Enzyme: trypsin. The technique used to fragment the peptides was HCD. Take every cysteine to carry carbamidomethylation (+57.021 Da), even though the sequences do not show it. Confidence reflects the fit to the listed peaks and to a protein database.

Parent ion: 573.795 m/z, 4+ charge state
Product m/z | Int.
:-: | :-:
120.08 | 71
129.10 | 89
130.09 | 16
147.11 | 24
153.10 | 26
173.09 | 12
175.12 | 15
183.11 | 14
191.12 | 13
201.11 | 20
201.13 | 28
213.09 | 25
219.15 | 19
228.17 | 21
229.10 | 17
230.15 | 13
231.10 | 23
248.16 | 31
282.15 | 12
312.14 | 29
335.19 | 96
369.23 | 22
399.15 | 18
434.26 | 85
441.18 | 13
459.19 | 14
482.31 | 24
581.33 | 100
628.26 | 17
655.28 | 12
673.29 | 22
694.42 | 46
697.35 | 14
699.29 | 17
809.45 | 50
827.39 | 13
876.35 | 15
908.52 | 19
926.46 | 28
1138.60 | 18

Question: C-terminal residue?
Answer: Lysine (K).

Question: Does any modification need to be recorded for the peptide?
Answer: No.

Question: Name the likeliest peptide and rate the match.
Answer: VKAPDGETQPMTEVDLFVSTK
Certainty: 99%
Could also be: none

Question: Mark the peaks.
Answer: 120.08 (immonium F) | 129.10 (y1-H2O) | 130.09 (y1-NH3) | 147.11 (y1) | 201.11 (PM-CO internal) | 213.09 (PD internal) | 228.17 (b2) | 229.10 (PM internal) | 230.15 (y2-H2O) | 231.10 (ET internal) | 248.16 (y2) | 335.19 (y3) | 399.15 (PDGE internal) | 434.26 (y4) | 459.19 (PMTE internal) | 581.33 (y5) | 628.26 (PDGETQ internal) | 673.29 (PMTEVD internal) | 694.42 (y6) | 697.35 (b7) | 809.45 (y7) | 908.52 (y8) | 926.46 (b9) | 1138.60 (y10)

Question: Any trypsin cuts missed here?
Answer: Count: 1. Location: after K2.

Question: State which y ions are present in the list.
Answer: y1, y2, y3, y4, y5, y6, y7, y8 and y10.

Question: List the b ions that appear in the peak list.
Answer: b2, b7 and b9.

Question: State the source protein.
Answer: Amyloid-beta A4 precursor protein-binding family A member 3 (APBA3, O96018), residues 253 to 273.